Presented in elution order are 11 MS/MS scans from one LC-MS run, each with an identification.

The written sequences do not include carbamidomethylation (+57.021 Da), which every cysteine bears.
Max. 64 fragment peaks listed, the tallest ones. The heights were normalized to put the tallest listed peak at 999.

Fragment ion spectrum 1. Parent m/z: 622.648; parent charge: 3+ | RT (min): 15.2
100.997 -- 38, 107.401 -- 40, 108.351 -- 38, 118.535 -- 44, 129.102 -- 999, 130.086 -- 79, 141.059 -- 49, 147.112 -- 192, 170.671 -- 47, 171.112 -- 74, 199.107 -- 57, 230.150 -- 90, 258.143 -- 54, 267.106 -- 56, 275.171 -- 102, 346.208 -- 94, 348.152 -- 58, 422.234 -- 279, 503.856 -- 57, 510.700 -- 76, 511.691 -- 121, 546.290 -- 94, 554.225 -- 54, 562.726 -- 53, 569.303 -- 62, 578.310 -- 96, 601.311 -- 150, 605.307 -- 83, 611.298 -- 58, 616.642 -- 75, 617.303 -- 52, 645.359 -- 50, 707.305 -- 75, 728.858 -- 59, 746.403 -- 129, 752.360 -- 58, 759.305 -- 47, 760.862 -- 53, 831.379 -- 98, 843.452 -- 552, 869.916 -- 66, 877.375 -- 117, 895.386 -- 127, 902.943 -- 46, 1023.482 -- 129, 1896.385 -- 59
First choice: KSSM[+15.9949]GAESTKPTVAEAQK
Probability correct: 99%
Species: Marchantia polymorpha
Measured neutral mass: 1864.922 Da
Assignments: 129.102 y1-H2O | 130.086 y1-NH3 | 147.112 y1 | 171.112 internal VA | 199.107 b2-NH3 | 230.150 internal TK | 258.143 y2-NH3 | 275.171 y2 | 346.208 y3 | 422.234 y8++ | 546.290 y5 | 611.298 b12++ | 616.642 precursor-H2O+++ | 645.359 y6 | 707.305 b7 | 746.403 y7 | 752.360 b15-NH3++ | 760.862 b15++ | 843.452 y8 | 877.375 b9-H2O | 895.386 b9 | 1023.482 b10

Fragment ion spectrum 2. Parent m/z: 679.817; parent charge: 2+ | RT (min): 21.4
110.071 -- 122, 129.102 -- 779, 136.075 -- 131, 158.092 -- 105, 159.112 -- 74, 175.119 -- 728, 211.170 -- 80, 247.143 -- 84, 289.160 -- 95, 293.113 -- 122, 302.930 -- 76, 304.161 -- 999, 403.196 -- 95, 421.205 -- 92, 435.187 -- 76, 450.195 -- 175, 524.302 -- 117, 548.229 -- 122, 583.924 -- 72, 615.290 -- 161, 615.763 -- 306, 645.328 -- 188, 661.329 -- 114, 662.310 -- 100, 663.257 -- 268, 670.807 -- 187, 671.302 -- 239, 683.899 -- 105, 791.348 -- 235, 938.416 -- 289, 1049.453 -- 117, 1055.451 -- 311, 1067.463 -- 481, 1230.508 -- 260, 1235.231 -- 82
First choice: KYEFKDEDER
Probability correct: 99%
Measured neutral mass: 1357.619 Da
Assignments: 136.075 Y immonium | 158.092 y1-NH3 | 175.119 y1 | 293.113 internal YE | 304.161 y2 | 403.196 b3-H2O | 421.205 b3 | 548.229 y4 | 615.763 y9++ | 663.257 y5 | 670.807 precursor-H2O++ | 671.302 precursor-NH3++ | 791.348 y6 | 938.416 y7 | 1049.453 y8-H2O | 1055.451 b8 | 1067.463 y8 | 1230.508 y9

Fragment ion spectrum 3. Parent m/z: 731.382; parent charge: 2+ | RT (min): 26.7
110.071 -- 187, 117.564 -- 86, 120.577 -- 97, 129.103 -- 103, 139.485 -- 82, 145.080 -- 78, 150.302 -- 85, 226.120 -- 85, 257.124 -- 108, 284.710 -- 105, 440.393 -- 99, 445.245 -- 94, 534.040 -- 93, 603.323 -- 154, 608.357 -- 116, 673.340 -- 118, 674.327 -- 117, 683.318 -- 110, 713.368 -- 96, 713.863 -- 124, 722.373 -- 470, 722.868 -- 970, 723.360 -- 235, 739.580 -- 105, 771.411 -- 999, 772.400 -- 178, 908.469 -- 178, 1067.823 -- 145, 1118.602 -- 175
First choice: QQSPLHPAVNQSR
Probability correct: 90%
Species: Marchantia polymorpha
Measured neutral mass: 1460.749 Da
Assignments: 110.071 H immonium | 257.124 b2 | 603.323 y5 | 673.340 b6-H2O | 674.327 b6-NH3 | 722.373 precursor-H2O++ | 722.868 precursor-NH3++ | 771.411 y7 | 908.469 y8 | 1118.602 y10

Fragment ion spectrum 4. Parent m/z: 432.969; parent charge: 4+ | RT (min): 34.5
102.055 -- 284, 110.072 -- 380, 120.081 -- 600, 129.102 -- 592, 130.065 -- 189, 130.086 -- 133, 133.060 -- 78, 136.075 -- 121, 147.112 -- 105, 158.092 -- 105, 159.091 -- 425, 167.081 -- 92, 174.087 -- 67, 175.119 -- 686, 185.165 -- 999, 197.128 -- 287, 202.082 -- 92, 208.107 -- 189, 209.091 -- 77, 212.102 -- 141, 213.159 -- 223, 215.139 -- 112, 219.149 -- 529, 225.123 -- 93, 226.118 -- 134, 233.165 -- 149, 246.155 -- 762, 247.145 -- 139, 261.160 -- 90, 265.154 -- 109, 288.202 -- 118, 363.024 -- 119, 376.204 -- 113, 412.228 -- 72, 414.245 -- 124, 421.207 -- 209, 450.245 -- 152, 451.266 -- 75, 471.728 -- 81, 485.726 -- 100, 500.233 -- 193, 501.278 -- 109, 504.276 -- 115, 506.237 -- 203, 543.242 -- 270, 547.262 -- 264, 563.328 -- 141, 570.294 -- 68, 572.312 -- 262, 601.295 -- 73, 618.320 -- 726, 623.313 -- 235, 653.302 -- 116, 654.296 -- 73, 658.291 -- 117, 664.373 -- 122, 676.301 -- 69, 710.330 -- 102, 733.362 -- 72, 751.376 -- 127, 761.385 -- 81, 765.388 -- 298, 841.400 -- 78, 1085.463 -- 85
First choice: VLPNKKEEDEDWAR
Probability correct: 99%
Species: Marchantia polymorpha
Measured neutral mass: 1727.847 Da
Assignments: 102.055 E immonium | 158.092 y1-NH3 | 159.091 W immonium | 175.119 y1 | 185.165 a2 | 208.107 y3-NH3++ | 213.159 b2 | 246.155 y2 | 506.237 y12+++ | 547.262 y4 | 653.302 y10++ | 658.291 y5-H2O | 676.301 y5 | 710.330 y11++

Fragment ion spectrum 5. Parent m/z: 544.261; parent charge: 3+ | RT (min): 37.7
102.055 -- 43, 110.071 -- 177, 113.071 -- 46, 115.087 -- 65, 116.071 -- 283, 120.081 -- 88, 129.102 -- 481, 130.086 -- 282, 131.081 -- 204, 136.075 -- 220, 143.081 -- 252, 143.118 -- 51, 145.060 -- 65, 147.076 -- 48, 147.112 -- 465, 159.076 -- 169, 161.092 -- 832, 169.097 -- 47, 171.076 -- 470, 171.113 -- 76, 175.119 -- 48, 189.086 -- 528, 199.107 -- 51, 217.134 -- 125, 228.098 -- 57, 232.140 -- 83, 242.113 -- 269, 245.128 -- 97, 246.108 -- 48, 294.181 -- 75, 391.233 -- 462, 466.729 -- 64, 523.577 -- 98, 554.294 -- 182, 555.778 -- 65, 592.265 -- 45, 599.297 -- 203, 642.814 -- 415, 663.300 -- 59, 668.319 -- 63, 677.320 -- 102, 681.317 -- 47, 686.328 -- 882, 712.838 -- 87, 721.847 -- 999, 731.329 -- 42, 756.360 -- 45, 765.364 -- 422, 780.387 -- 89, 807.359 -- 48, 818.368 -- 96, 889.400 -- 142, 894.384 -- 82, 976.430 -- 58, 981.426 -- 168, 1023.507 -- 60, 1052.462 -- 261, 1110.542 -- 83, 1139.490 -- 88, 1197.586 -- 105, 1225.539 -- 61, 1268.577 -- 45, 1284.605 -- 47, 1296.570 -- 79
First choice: TSASSSSSRPEYPFK
Probability correct: 99%
Measured neutral mass: 1629.761 Da
Assignments: 102.055 E immonium | 120.081 F immonium | 129.102 y1-H2O | 130.086 y1-NH3 | 131.081 internal SA-CO | 136.075 Y immonium | 147.112 y1 | 159.076 internal SA | 161.092 a2 | 171.076 b2-H2O | 189.086 b2 | 217.134 internal PF-CO | 228.098 internal SAS-H2O | 242.113 b3-H2O | 245.128 internal PF | 246.108 internal SAS | 294.181 y2 | 391.233 y3 | 554.294 y4 | 555.778 y9++ | 599.297 y10++ | 642.814 y11++ | 677.320 y12-H2O++ | 686.328 y12++ | 712.838 y13-H2O++ | 721.847 y13++ | 756.360 y14-H2O++ | 765.364 y14++ | 780.387 y6 | 1197.586 y10

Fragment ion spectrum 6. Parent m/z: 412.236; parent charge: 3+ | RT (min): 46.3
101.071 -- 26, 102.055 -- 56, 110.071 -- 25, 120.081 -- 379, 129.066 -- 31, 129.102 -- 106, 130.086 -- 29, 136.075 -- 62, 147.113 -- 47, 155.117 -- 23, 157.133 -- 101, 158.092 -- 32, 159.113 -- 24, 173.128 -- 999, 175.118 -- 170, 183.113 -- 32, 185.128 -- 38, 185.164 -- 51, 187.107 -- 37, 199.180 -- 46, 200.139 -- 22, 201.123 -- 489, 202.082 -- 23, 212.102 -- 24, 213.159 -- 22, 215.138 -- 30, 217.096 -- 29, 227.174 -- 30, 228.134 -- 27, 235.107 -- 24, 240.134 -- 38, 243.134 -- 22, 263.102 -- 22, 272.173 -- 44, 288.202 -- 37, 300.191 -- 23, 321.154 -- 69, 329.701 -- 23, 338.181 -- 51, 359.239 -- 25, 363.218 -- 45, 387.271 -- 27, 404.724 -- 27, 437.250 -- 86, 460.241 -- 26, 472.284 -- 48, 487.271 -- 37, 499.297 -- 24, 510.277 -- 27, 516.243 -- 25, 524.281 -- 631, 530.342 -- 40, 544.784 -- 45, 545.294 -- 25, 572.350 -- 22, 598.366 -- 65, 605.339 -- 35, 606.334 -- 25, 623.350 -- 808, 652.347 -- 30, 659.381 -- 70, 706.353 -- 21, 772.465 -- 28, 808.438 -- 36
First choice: AIIEGVAAHTPR
Probability correct: 90%
Measured neutral mass: 1233.686 Da
Assignments: 102.055 E immonium | 110.071 H immonium | 157.133 a2 | 158.092 y1-NH3 | 175.118 y1 | 185.128 b2 | 272.173 y2 | 404.724 y8++ | 460.241 y9-H2O++ | 510.277 y4 | 652.347 y6 | 808.438 y8

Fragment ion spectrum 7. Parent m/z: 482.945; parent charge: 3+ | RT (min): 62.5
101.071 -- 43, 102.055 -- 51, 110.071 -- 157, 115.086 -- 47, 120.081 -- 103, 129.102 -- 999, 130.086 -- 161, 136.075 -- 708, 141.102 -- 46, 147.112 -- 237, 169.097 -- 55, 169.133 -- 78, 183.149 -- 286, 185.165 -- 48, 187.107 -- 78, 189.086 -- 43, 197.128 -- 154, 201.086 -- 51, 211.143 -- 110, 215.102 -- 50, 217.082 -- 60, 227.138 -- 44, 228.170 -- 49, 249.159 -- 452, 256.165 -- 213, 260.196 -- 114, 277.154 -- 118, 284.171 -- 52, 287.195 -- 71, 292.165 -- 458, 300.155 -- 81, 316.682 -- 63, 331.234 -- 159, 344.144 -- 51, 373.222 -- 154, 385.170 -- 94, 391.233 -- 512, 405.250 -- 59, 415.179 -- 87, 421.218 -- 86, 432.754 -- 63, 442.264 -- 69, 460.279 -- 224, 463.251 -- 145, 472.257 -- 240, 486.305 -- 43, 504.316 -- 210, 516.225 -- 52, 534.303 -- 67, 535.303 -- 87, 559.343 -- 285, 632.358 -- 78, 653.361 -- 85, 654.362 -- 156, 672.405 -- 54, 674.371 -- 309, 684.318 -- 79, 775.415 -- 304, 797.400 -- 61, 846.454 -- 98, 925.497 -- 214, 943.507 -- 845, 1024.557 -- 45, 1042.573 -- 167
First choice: IYKVPATDVEALK
Probability correct: 99%
Species: Marchantia polymorpha
Measured neutral mass: 1445.813 Da
Assignments: 102.055 E immonium | 129.102 y1-H2O | 130.086 y1-NH3 | 136.075 Y immonium | 141.102 internal PA-CO | 147.112 y1 | 169.097 internal PA | 169.133 internal VP-CO | 187.107 internal DV-CO | 189.086 internal TD-CO | 197.128 internal VP | 201.086 internal EA | 215.102 internal DV | 217.082 internal TD | 228.170 internal KV | 249.159 a2 | 260.196 y2 | 277.154 b2 | 292.165 internal YK | 300.155 internal VEA | 331.234 y3 | 344.144 internal DVE | 385.170 internal PATD | 391.233 internal YKV | 405.250 b3 | 415.179 internal DVEA | 442.264 y4-H2O | 460.279 y4 | 463.251 y9-H2O++ | 472.257 y9++ | 486.305 b4-H2O | 504.316 b4 | 559.343 y5 | 672.405 b6 | 674.371 y6 | 775.415 y7 | 846.454 y8 | 925.497 y9-H2O | 943.507 y9 | 1024.557 y10-H2O | 1042.573 y10

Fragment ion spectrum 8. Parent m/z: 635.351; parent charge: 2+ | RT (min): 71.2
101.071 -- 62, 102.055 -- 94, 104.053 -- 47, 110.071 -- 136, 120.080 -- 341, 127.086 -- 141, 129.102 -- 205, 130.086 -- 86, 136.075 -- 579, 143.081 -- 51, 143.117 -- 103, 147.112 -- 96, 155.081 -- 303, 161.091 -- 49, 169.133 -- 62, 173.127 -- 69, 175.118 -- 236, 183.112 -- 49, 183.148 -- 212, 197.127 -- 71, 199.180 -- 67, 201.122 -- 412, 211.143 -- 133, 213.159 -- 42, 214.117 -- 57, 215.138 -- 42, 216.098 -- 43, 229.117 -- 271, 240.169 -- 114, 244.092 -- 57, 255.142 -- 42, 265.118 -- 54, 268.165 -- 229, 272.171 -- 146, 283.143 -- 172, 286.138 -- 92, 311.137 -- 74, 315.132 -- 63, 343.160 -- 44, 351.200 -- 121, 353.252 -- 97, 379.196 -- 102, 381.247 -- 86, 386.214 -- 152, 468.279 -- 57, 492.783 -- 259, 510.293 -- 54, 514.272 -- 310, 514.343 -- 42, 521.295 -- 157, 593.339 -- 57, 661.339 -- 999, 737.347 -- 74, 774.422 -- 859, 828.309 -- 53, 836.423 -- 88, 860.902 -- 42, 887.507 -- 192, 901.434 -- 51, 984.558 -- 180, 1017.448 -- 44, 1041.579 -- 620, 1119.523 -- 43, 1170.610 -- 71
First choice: VEGPILFQNPR
Probability correct: 99%
Measured neutral mass: 1268.687 Da
Assignments: 101.071 Q immonium | 102.055 E immonium | 120.080 F immonium | 127.086 internal GP-CO | 155.081 internal GP | 175.118 y1 | 183.148 internal PI-CO | 201.122 a2 | 211.143 internal PI | 229.117 b2 | 255.142 y2-NH3 | 268.165 internal GPI | 272.171 y2 | 286.138 b3 | 381.247 internal GPIL | 386.214 y3 | 492.783 y8++ | 514.272 y4 | 521.295 y9++ | 661.339 y5 | 774.422 y6 | 887.507 y7 | 984.558 y8 | 1041.579 y9

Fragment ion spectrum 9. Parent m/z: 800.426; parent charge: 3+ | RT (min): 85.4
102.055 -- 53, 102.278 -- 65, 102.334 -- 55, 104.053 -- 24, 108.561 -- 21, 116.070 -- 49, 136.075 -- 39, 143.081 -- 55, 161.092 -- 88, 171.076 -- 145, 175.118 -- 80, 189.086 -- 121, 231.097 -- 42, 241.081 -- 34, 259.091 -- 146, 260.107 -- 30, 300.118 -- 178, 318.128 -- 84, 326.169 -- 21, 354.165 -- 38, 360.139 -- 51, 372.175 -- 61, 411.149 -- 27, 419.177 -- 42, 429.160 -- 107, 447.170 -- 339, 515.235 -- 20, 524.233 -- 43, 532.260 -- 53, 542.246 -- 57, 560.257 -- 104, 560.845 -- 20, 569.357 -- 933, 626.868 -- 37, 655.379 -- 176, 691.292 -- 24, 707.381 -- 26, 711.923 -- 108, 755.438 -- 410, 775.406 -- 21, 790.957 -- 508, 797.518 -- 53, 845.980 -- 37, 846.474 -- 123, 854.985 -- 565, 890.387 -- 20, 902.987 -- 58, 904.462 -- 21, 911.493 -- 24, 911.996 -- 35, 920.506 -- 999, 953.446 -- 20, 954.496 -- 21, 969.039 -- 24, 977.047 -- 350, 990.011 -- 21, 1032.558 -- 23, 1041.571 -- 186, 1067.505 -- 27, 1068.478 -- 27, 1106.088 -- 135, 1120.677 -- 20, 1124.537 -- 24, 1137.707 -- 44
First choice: STEEIMQASLGDPSRPLLLSVR
Probability correct: 99%
Measured neutral mass: 2398.256 Da
Assignments: 102.055 E immonium | 104.053 M immonium | 161.092 a2 | 171.076 b2-H2O | 175.118 y1 | 189.086 b2 | 231.097 internal TE | 241.081 internal EE-H2O | 259.091 internal EE | 260.107 internal MQ | 300.118 b3-H2O | 318.128 b3 | 354.165 internal EEI-H2O | 360.139 internal TEE | 372.175 internal EEI | 419.177 a4 | 429.160 b4-H2O | 447.170 b4 | 532.260 a5 | 542.246 b5-H2O | 560.257 b5 | 560.845 y10-NH3++ | 569.357 y10++ | 626.868 y11++ | 655.379 y12++ | 691.292 b6 | 711.923 y13++ | 755.438 y14++ | 790.957 y15++ | 797.518 y7 | 845.980 y16-H2O++ | 846.474 y16-NH3++ | 854.985 y16++ | 890.387 b8 | 911.493 y17-H2O++ | 911.996 y17-NH3++ | 920.506 y17++ | 977.047 y18++ | 1032.558 y19-H2O++ | 1041.571 y19++ | 1106.088 y20++ | 1120.677 y10-NH3 | 1137.707 y10

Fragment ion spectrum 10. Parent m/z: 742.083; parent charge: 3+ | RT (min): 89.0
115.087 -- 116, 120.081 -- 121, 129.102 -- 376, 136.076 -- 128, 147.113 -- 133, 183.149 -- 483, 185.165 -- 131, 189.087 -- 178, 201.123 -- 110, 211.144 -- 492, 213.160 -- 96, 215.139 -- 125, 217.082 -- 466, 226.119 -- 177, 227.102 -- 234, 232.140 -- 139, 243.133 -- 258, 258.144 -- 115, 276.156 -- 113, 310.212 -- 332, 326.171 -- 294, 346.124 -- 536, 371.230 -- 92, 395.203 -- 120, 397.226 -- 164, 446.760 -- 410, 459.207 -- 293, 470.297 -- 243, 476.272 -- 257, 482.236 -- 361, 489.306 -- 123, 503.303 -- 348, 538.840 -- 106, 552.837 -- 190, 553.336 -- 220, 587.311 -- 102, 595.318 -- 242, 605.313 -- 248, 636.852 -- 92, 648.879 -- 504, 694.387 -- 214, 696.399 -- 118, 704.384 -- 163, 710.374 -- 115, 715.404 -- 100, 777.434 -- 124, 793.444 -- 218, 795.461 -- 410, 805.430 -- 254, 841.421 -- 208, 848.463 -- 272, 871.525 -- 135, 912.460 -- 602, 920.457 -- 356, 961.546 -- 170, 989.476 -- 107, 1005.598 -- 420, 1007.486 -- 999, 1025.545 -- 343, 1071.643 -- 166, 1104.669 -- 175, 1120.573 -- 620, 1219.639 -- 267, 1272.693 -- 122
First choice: IEKVPEVPLVLSDTVESIEK
Probability correct: 99%
Species: Marchantia polymorpha
Measured neutral mass: 2223.227 Da
Assignments: 129.102 y1-H2O | 147.113 y1 | 183.149 internal PL-CO | 185.165 internal LV-CO | 189.087 internal DT-CO | 201.123 internal LS | 211.144 internal PL | 213.160 internal LV | 215.139 a2 | 217.082 internal DT | 227.102 internal PE | 243.133 b2 | 258.144 y2-H2O | 276.156 y2 | 310.212 internal VPL | 326.171 internal VPE | 371.230 b3 | 446.760 b8++ | 459.207 internal ESIE | 470.297 b4 | 476.272 y4 | 503.303 b9++ | 552.837 b10++ | 553.336 b10++ isotope | 605.313 y5 | 696.399 b6 | 704.384 y6 | 795.461 b7 | 805.430 y7 | 920.457 y8 | 989.476 y9-H2O | 1005.598 b9 | 1007.486 y9 | 1104.669 b10 | 1120.573 y10 | 1219.639 y11

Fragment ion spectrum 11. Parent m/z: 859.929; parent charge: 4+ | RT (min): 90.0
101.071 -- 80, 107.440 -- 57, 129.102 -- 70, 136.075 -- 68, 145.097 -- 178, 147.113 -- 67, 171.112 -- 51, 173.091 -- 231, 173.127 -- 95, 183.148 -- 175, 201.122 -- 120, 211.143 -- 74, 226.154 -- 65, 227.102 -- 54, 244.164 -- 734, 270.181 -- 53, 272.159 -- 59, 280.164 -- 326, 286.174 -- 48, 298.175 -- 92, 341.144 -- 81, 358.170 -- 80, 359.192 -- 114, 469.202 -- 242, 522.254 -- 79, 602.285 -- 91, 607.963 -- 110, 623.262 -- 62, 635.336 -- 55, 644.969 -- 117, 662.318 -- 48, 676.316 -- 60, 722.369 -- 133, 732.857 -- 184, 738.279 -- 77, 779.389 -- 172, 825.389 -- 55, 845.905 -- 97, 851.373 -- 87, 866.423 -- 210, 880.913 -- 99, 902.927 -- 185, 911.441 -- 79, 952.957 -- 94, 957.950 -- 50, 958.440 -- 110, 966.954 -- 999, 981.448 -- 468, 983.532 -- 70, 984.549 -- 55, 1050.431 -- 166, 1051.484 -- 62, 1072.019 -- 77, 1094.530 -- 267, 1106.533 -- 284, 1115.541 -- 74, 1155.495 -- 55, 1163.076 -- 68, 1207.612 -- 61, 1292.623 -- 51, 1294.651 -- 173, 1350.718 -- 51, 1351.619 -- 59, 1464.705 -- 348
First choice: TALEDSLFAHHEIPENQPLSILDSGSLYDPK
Probability correct: 99%
Measured neutral mass: 3435.687 Da
Assignments: 101.071 Q immonium | 129.102 y1-H2O | 136.075 Y immonium | 145.097 a2 | 147.113 y1 | 173.091 b2 | 173.127 internal SL-CO | 183.148 internal IP-CO | 201.122 internal SL | 211.143 internal IP | 226.154 y2-H2O | 227.102 internal PE | 244.164 y2 | 280.164 internal PLS-H2O | 286.174 b3 | 298.175 internal PLS | 341.144 internal PEN | 359.192 y3 | 469.202 internal PENQ | 522.254 y4 | 602.285 b16+++ | 635.336 y5 | 644.969 b17+++ | 676.316 b12++ | 722.369 y6 | 732.857 b13++ | 779.389 y7 | 845.905 b15++ | 866.423 y8 | 902.927 b16++ | 957.950 b17-H2O++ | 958.440 b17-NH3++ | 966.954 b17++ | 981.448 y9 | 1072.019 b19++ | 1094.530 y10 | 1106.533 b20-H2O++ | 1115.541 b20++ | 1163.076 b21-H2O++ | 1207.612 y11 | 1294.651 y12 | 1351.619 b12 | 1464.705 b13

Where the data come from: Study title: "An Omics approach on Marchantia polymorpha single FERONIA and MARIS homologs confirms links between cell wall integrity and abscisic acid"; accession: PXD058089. Species sampled: Marchantia polymorpha. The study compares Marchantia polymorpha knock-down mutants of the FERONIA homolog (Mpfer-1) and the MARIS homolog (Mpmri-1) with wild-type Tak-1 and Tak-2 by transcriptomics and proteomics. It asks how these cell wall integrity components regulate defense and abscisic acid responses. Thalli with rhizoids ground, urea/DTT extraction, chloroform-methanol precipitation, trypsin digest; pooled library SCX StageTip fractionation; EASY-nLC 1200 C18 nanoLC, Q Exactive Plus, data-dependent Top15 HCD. The sample: run type: fraction series; material: thallus with rhizoids; pooled conditions: Tak-1, Tak-2, Mpfer-1, Mpmri-1; extract: strong cation exchange fractionation; fraction: SCX fraction 8. Peptides were generated by digestion with trypsin. Instrument used: Q Exactive Plus. Fragmentation used: HCD.